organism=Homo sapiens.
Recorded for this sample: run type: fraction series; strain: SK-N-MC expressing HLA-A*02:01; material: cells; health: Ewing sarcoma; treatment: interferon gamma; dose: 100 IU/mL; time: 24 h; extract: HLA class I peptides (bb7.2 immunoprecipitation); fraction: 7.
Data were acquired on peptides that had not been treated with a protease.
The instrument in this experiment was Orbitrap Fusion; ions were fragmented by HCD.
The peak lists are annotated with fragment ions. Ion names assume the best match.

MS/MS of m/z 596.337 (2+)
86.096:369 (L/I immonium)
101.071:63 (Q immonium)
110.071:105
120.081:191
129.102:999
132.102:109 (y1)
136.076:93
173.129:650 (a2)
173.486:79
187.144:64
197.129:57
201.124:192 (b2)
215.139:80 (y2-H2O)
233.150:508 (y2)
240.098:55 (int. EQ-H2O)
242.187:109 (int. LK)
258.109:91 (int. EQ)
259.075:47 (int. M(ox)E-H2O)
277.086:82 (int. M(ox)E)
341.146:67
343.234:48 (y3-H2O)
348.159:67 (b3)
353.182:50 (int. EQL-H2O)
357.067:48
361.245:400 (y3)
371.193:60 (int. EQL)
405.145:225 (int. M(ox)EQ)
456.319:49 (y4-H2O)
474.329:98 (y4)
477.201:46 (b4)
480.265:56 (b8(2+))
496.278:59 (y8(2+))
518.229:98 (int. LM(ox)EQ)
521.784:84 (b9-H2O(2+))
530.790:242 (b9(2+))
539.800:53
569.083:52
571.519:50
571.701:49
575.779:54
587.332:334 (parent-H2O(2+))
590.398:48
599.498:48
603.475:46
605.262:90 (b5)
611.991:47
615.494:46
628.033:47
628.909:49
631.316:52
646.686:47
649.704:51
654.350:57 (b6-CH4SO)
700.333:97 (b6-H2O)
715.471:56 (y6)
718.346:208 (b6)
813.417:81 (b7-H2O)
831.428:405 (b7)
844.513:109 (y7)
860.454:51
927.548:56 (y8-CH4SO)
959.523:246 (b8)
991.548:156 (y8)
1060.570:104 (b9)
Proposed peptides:
1. SLM(ox)EQLLKTL (near certain, 99%)
Mods: oxidation on M3
Monoisotopic mass: 1190.6581 Da
Bond coverage: 8 of 9
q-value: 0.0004
Protein: Nucleoporin NUP188 (NUP188, Q5SRE5)
Residues: 1402-1411
Measured neutral mass: 1190.659 Da